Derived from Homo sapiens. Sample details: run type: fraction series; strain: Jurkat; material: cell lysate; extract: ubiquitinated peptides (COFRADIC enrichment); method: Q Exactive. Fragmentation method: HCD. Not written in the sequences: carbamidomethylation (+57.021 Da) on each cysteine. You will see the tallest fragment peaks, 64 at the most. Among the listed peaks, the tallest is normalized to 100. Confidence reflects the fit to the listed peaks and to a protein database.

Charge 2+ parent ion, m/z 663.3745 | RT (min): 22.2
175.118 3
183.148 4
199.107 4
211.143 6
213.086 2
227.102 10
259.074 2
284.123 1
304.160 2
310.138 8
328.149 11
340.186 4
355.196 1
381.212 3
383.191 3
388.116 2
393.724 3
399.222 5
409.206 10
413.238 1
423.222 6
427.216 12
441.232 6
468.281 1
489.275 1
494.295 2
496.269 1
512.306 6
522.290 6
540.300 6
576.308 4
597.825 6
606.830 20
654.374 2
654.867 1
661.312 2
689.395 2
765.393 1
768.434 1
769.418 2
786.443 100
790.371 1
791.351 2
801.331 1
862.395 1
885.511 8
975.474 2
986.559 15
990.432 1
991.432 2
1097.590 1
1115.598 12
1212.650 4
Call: IPETVPLSTVNR
Posterior probability: 0.99
Molecular formula: C58H100N16O19
Theoretical neutral mass: 1324.7351 Da
Error: -0.5 ppm
Bonds covered: 9 of 11
Source protein: 3-ketoacyl-CoA thiolase, peroxisomal (ACAA1, P09110)
Protein positions: 110-121
Stretches of unproven order: T9-N11
Fragment ions: 786.443 [y7] | 606.830 [y11^2+] | 986.559 [y9] | 427.216 [int(PETV)] | 1115.598 [y10] | 328.149 [int(PET)] | 227.102 [int(PE)] | 885.511 [y8] | 310.138 [int(PET-H2O)] | 522.290 [b5-H2O] | 512.306 [a5] | 540.300 [b5] | 423.222 [b4-H2O] | 597.825 [y11-H2O^2+] | 441.232 [b4] | 211.143 [b2] | 399.222 [int(PLST)] | 1212.650 [y11] | 340.186 [b3] | 199.107 [int(PE-CO)] | 183.148 [a2] | 576.308 [y5] | 393.724 [y7^2+] | 175.118 [y1] | 689.395 [y6] | 769.418 [y7-NH3] | 1097.590 [y10-H2O] | 489.275 [y4] | 413.238 [a4] | 768.434 [y7-H2O]